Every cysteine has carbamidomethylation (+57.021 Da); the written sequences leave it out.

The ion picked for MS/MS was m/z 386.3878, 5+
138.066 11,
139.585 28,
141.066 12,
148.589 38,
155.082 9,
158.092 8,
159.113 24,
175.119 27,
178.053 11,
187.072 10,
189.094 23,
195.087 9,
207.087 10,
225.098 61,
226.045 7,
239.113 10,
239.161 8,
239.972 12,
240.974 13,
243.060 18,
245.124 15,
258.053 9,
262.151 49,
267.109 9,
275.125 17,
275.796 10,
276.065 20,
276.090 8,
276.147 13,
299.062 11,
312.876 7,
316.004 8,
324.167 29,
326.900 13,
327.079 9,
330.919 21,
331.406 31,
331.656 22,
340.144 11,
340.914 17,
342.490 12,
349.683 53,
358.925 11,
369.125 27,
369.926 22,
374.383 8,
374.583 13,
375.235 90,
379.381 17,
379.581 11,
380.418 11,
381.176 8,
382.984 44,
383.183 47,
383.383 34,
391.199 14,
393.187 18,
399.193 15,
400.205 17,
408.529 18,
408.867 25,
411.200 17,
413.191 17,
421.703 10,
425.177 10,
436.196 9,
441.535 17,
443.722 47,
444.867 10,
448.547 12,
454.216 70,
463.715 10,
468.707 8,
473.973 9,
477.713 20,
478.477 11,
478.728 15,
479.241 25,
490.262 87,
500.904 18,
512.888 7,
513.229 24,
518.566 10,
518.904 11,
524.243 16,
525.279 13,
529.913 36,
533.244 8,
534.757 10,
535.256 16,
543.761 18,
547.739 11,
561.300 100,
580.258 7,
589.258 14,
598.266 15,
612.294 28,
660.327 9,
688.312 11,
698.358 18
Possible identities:
- HSVSR(cit)HHEASTHADISR (prob. 90%)
Molecular formula: C78H122N30O28; Monoisotopic mass: 1926.9045 Da; Share of listed intensity explained: 57%; Bonds covered: 15 of 16; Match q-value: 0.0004; Protein: Filaggrin (FLG, P20930); Residues: 3177-3193; Organism: Homo sapiens; Residues whose order the peaks leave open: H1-S2
Peak assignments: 561.300 (y(5)), 375.235 (y(3)), 490.262 (y(4)), 454.216 (y(12)^3), 225.098 (b(2)), 349.683 (y(6)^2), 262.151 (y(2)), 383.183 (prec-17^5 13C), 443.722 (y(8)^2), 382.984 (prec-17^5), 383.383 (prec-17^5 13C2), 324.167 (b(3)), 612.294 (y(11)^2), 175.119 (y(1)), 408.867 (y(11)^3 13C), 479.241 (y(9)^2), 513.229 (b(9)-17^2), 477.713 (b(8)-17^2), 543.761 (y(10)^2), 698.358 (y(6)), 408.529 (y(11)^3), 393.187 (b(4)-18), 411.200 (b(4)), 413.191 (b(7)-17^2), 275.125 (HH internal), 400.205 (y(7)^2), 245.124 (y(2)-17), 391.199 (y(7)-18^2), 688.312 (b(6)-17), 518.904 (b(14)^3 13C), 239.113 (TH internal), 534.757 (y(10)-18^2), 207.087 (b(2)-18), 421.703 (b(7)^2), 425.177 (HEAS internal), 187.072 (AD internal), 518.566 (b(14)^3), 267.109 (HE internal), 158.092 (y(1)-17)

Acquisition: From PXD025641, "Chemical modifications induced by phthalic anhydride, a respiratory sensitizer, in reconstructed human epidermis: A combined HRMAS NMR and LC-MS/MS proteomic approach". The sample comes from Homo sapiens. Experimental condition: material: reconstructed human epidermis. The digestion used trypsin. MS used: Q Exactive HF.